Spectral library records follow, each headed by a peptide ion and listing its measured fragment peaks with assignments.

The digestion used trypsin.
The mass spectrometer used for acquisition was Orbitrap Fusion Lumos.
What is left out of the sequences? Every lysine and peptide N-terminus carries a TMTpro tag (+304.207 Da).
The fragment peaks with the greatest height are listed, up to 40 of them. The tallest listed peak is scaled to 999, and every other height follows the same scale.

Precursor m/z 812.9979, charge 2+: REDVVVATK
226.816	166	?
226.833	59	?
230.170	61	?
232.177	29	?
305.213	46	intact tag
419.294	28	?
451.320	98	y1
461.315	60	b1
552.368	80	y2
590.358	27	b2
608.368	40	?
623.406	103	y3
688.359	34	b3-NH3
705.386	312	b3
722.473	59	y4
790.984	40	?
791.988	65	?
803.994	61	parent-H2O²⁺
804.485	326	parent-NH3²⁺
821.540	38	y5
886.498	41	b5-NH3
903.522	43	b5
906.562	23	?
920.612	122	y6
974.602	22	a6
985.564	38	b6-NH3
1002.591	68	b6
1056.602	23	b7-NH3
1073.627	42	b7
1146.678	39	y8-H2O
1174.670	53	b8
1192.684	86	?
1320.777	32	?
1392.815	56	?
1395.821	109	?
1446.826	64	?
1452.844	127	?
1463.857	505	?
1465.849	457	?
1469.869	999	?
Probability correct: 99%

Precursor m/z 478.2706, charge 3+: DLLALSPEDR
149.045	38	?
167.055	75	?
169.052	39	?
175.119	61	y1
223.063	137	?
225.043	134	?
226.813	167	?
226.829	191	?
239.095	249	?
241.091	126	?
281.051	104	?
285.009	164	?
297.101	112	?
299.061	999	?
301.058	170	?
305.215	26	intact tag
313.113	34	?
315.111	40	?
355.069	797	?
357.068	30	?
370.121	23	?
371.123	129	?
373.080	31	?
419.188	34	y3
420.242	155	b1
435.273	22	?
436.254	100	?
505.330	42	a2
516.241	151	y4
533.326	226	b2
572.327	37	?
599.316	77	?
600.321	119	?
603.272	146	y5
646.410	150	b3
716.357	73	y6
717.445	194	b4
787.392	69	y7
800.484	34	?
1156.015	22	?
Probability correct: 99%

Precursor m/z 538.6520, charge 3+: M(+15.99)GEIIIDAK
187.071	51	int. GE
199.180	57	?
226.628	20	?
226.814	111	?
226.830	93	?
229.118	56	int. ID
230.170	60	?
232.176	22	?
287.661	38	?
299.061	62	?
301.058	79	?
305.214	59	intact tag
305.663	59	?
319.661	95	?
342.201	42	int. IID
362.205	53	?
376.202	31	?
388.287	29	?
416.035	19	?
451.319	428	y1
452.249	141	b1
509.272	86	b2
522.307	31	?
522.356	520	y2
574.313	210	b3-CH4SO
610.318	58	a3
619.375	55	y3-H2O
637.320	24	?
637.383	713	y3
638.314	821	b3
659.404	47	?
687.398	187	b4-CH4SO
723.403	107	a4
750.393	32	?
750.469	264	y4
751.397	999	b4
751.463	45	?
800.485	102	b5-CH4SO
863.553	36	y5
864.479	290	b5
Probability correct: 99%

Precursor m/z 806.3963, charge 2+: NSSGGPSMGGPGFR
226.818	538	?
226.834	79	?
230.169	79	?
305.214	38	intact tag
359.686	36	?
407.703	57	?
416.707	76	?
419.255	66	b1
451.318	111	?
459.232	74	y4-NH3
465.235	57	?
476.257	51	y4
477.061	38	?
590.300	48	y6
634.350	37	?
705.380	88	?
745.405	51	?
762.398	39	?
778.437	36	?
779.451	39	?
788.397	42	?
797.386	81	parent-H2O²⁺
797.875	60	parent-NH3²⁺
832.405	112	?
905.423	58	y9
1019.461	64	y11
1022.488	51	b8
1079.504	63	b9
1106.493	73	y12
1136.521	45	b10
1156.062	46	?
1193.530	91	y13
1307.566	54	?
1382.612	70	?
1439.634	122	?
1449.637	63	?
1450.646	369	?
1452.648	422	?
1454.663	219	?
1456.668	999	?
Probability correct: 99%